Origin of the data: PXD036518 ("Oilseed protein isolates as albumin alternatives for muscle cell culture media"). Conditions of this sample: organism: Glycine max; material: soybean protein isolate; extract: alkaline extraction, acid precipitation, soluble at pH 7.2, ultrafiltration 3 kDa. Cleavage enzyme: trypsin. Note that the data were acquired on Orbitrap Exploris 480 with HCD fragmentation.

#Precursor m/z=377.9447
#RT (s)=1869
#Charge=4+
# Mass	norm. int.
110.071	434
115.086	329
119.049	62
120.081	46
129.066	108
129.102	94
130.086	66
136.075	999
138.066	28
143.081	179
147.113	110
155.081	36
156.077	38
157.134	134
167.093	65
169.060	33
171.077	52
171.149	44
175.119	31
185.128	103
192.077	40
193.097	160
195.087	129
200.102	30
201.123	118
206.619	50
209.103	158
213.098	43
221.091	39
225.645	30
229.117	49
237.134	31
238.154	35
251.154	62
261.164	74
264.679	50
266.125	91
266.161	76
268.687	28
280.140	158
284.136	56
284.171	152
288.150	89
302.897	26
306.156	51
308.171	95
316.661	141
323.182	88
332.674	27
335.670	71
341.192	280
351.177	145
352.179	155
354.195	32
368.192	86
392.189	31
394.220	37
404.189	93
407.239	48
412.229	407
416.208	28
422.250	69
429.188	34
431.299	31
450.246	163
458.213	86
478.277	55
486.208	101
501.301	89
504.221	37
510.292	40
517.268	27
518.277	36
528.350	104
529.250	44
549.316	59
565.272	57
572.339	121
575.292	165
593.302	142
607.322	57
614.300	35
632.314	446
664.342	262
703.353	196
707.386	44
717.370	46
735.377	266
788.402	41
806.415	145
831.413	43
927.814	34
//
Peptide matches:
  AAAHVVEGAAGYAGHK (0.99)
Calculated mass: 1507.7532 Da
Intensity explained: 72%
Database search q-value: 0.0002
Precursor neutral mass: 1507.750 Da
Residues whose order the peaks leave open: A3-H4
Labelled peaks: 110.071: H immonium | 115.086: a2 | 129.066: int. GA | 129.102: y1-H2O | 130.086: y1-NH3 | 136.075: Y immonium | 143.081: b2 | 147.113: y1 | 167.093: int. GH-CO | 193.097: int. GY-CO | 195.087: int. GH | 200.102: int. GAA | 201.123: int. VE-CO | 206.619: y4^2 | 209.103: int. AH | 221.091: int. GY | 229.117: int. VE | 237.134: int. HV | 266.125: int. AGH | 266.161: y2-H2O | 280.140: int. AAH | 284.171: y2 | 288.150: y5^2 | 308.171: int. AHV | 316.661: y6^2 | 323.182: y3-H2O | 341.192: y3 | 351.177: b4 | 352.179: y7^2 | 368.192: b8^2 | 394.220: y4-H2O | 407.239: int. AHVV | 412.229: y4 | 416.208: y9^2 | 422.250: a5 | 429.188: int. YAGH | 450.246: b5 | 549.316: b6 | 575.292: y5 | 632.314: y6 | 703.353: y7 | 707.386: a8 | 717.370: b8-H2O | 735.377: b8 | 788.402: b9-H2O | 806.415: b9 | 831.413: y9